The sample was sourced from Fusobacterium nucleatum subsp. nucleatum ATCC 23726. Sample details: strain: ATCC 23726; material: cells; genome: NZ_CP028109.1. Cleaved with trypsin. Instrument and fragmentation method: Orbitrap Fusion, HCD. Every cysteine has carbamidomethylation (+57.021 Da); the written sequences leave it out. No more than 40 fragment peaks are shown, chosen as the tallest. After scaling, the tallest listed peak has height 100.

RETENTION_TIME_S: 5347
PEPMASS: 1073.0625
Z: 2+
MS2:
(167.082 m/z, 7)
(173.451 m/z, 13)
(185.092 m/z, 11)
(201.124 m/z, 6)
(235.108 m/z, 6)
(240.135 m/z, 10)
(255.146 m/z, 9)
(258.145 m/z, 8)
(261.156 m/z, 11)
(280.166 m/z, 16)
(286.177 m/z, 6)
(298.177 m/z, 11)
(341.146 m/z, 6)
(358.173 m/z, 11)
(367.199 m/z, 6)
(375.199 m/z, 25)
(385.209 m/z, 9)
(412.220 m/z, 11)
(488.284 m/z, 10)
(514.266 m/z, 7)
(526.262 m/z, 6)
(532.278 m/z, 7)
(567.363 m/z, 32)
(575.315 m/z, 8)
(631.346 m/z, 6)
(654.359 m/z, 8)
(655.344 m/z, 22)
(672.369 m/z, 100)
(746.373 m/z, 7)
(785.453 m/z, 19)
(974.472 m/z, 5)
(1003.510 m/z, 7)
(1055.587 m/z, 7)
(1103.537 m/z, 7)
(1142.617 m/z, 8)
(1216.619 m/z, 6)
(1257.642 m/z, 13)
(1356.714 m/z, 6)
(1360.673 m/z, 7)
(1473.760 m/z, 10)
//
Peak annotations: 261.156: y(2) +NK, 375.199: y(3) +N, 488.284: y(4) +I, 575.315: y(5) +S, 672.369: y(6) +P, 785.453: y(7) +L, 1055.587: y(10) +GNV, 1142.617: y(11) +S, 1257.642: y(12) +D, 1356.714: y(13) +V, 258.145: b(2) +KE, 1003.510: b(9), 1360.673: b(13), 1473.760: b(14) +L, 358.173: y(3)-NH3, 654.359: y(6)-H2O, 655.344: y(6)-NH3, 240.135: b(2)-H2O, 167.082: internal PS-H2O, 185.092: internal PS, 201.124: internal SL, 235.108: internal SF, 280.166: internal PSL-H2O, 298.177: internal PSL, 385.209: internal PSLS, 412.220: internal PSIN, 526.262: internal PSINN, 532.278: internal PSLSF, 631.346: internal PSLSFV
Candidate sequences:
#1 KEPSLSFVDSGNVLPSINNK 99%
Molecular formula: C94H153N25O32
Calculated mass: 2144.1113 Da
Bond coverage: 11 of 19
Organism: Fusobacterium nucleatum
Observed mass: 2144.110 Da